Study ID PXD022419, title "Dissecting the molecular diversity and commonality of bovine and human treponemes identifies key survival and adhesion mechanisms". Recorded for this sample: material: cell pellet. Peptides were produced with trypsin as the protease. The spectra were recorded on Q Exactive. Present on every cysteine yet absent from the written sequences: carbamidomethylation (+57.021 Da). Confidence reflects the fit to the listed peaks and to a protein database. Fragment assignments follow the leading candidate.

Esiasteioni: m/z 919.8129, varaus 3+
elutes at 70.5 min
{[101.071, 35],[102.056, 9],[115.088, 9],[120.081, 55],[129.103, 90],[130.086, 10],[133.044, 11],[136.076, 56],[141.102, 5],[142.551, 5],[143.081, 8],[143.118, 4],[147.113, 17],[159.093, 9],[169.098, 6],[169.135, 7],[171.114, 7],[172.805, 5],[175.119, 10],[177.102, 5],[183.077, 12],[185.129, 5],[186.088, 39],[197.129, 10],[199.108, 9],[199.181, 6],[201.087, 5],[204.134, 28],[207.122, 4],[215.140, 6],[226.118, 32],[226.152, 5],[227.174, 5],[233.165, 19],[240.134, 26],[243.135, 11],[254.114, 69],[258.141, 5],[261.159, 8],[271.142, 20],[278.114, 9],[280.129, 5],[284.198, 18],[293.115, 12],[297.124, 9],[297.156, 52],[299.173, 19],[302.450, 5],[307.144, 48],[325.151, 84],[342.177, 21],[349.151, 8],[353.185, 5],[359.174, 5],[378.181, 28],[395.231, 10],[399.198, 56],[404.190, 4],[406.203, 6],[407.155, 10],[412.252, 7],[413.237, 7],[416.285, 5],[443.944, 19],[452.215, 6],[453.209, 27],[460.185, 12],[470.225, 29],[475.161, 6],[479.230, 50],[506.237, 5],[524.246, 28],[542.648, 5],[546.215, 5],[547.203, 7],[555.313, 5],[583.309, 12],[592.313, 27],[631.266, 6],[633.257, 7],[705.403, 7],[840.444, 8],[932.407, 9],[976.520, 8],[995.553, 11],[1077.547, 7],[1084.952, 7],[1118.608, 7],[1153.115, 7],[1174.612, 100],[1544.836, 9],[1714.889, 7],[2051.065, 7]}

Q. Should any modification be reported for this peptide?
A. Yes: cyclisation to pyroglutamate on the N-terminus.

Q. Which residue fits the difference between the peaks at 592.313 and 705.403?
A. The gap amounts to 113.090; the matching residue is leucine or isoleucine (L/I) at residue mass 113.084.

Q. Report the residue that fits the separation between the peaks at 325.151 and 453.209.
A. The step is 128.058; glutamine (Q) has residue mass 128.059 and matches it.

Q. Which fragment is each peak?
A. 147.113 = y1 +K; 307.144 = y2 +C; 378.181 = y3 +A; 479.230 = y4 +T; 592.313 = y5 +I; 705.403 = y6 +I; 976.520 = y9 +AEA; 1174.612 = y11 +PT; 1544.836 = y14 +LEK; 1153.115 = y21++; 183.077 = b2 +[Gln->pyro-Glu]-QA; 254.114 = b3 +A; 325.151 = b4 +A; 453.209 = b5 +Q; 524.246 = b6 +A; 129.103 = y1-H2O; 130.086 = y1-NH3; 506.237 = b6-H2O; 226.118 = a3; 297.156 = a4; 115.088 = internal-AA-CO; 143.081 = internal-AA; 143.118 = internal-LG-CO; 171.114 = internal-LG; 185.129 = internal-AI; 186.088 = internal-AN; 197.129 = internal-IT-H2O; 199.108 = internal-PT; 199.181 = internal-LL-CO; 201.087 = internal-AE; 215.140 = internal-IT; 227.174 = internal-LL; 243.135 = internal-EL; 271.142 = internal-AAQ; 278.114 = internal-NY; 284.198 = internal-LGL; 293.115 = internal-YE; 342.177 = internal-AAAQ; 349.151 = internal-ANY; 407.155 = internal-NYE; 413.237 = internal-ELGL; 470.225 = internal-PTAEA; 583.309 = internal-PTAEAI; 101.071 = imm Q; 102.056 = imm E; 133.044 = imm C(cam); 136.076 = imm Y

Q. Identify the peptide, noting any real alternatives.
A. [Gln->pyro-Glu]-QAAAQANYELGLLEKPTAEAIITACK
Confidence in the match: firm, 99%